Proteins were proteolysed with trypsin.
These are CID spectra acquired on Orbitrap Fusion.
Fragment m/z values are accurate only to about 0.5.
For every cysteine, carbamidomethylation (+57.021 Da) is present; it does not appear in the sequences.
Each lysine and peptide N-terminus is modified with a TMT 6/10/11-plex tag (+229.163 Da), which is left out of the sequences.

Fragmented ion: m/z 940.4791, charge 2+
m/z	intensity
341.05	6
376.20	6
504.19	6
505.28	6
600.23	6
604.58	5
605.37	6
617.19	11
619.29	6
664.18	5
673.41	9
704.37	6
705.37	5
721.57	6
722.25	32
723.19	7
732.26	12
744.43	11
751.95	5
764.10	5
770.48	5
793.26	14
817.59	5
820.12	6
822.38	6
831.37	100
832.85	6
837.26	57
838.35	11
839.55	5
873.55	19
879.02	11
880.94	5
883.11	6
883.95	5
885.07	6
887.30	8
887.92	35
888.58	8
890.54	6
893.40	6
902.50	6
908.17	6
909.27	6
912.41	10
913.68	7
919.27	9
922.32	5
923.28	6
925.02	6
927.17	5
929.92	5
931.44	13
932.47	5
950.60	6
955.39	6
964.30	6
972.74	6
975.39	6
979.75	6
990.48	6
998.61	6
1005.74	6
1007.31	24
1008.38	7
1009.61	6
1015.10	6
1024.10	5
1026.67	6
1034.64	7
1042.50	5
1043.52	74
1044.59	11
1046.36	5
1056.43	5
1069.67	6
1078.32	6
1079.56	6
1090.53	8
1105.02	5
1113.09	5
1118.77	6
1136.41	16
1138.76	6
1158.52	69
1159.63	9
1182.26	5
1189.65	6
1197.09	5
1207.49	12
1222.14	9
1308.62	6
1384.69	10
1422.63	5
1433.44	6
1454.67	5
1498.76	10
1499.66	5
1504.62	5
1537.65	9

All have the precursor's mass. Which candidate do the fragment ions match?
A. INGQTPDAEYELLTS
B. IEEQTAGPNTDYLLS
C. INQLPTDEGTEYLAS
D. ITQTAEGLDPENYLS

D, sequence ITQTAEGLDPENYLS.

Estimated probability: 99%
Peak annotations: 673.41 -> b4+; 704.37 -> y6-H2O+; 722.25 -> y6+; 723.19 -> y6+ isotope; 744.43 -> b5+; 837.26 -> y7+; 838.35 -> y7+ isotope; 873.55 -> b6+; 902.50 -> a7+; 912.41 -> b7-H2O+; 931.44 -> precursor-H2O++; 990.48 -> y9-NH3+; 1007.31 -> y9+; 1008.38 -> y9+ isotope; 1043.52 -> b8+; 1044.59 -> b8+ isotope; 1136.41 -> y10+; 1158.52 -> b9+; 1159.63 -> b9+ isotope; 1207.49 -> y11+; 1308.62 -> y12+; 1384.69 -> b11+; 1498.76 -> b12+; 1499.66 -> b12+ isotope; 1537.65 -> y14+